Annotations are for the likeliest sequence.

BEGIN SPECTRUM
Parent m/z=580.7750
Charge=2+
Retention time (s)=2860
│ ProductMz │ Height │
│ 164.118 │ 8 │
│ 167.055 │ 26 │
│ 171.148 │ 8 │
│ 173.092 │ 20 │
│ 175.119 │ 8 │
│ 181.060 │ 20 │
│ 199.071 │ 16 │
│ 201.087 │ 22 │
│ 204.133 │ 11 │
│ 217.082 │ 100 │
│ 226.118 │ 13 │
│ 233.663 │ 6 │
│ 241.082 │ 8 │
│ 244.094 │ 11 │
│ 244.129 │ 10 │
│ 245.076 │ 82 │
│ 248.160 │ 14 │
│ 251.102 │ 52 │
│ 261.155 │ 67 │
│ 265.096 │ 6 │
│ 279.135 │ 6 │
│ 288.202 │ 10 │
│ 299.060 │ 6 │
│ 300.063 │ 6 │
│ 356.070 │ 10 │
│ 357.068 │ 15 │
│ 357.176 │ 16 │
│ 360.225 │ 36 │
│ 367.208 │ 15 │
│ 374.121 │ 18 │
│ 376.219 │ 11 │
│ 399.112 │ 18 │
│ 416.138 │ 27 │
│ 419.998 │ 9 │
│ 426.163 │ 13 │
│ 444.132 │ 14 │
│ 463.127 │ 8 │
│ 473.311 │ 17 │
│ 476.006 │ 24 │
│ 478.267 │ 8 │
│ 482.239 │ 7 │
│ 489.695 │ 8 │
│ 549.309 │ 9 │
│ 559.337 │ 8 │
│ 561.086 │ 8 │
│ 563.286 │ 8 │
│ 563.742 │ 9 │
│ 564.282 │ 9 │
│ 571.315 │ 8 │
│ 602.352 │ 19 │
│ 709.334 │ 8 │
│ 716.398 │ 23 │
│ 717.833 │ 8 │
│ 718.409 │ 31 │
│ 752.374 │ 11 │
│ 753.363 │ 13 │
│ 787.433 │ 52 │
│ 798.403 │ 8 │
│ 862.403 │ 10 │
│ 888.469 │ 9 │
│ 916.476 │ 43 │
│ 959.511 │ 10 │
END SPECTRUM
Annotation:
m/z 261.155: y2 +NK
m/z 360.225: y3 +V
m/z 473.311: y4 +L
m/z 602.352: y5 +E
m/z 716.398: y6 +N
m/z 787.433: y7 +A
m/z 916.476: y8 +E
m/z 245.076: b2 +DE
m/z 374.121: b3 +E
m/z 244.129: y2-NH3
m/z 217.082: a2
m/z 173.092: internal EA-CO
m/z 201.087: internal EA
m/z 244.094: internal NE
m/z 357.176: internal NEL
Peptide: DEEANELVNK
Conf.: 99%
Competing matches: -
Mods: none
Elemental formula: C47H77N13O21
Error: -0.2 ppm
Share of listed intensity explained: 48%
Observed mass: 1159.535 Da
Order not shown by the fragments: D1-E2, N9-K10

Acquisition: The biological source of the sample is Aquifex aeolicus. Experimental condition: strain: VF5; material: cells; medium: SME mineral medium with thiosulfate under H2/CO2; time: late exponential phase; extract: total protein extract (5% SDS), S-Trap digestion. Protease used: trypsin. The fragmentation method was HCD, and the measurements were made on Q Exactive.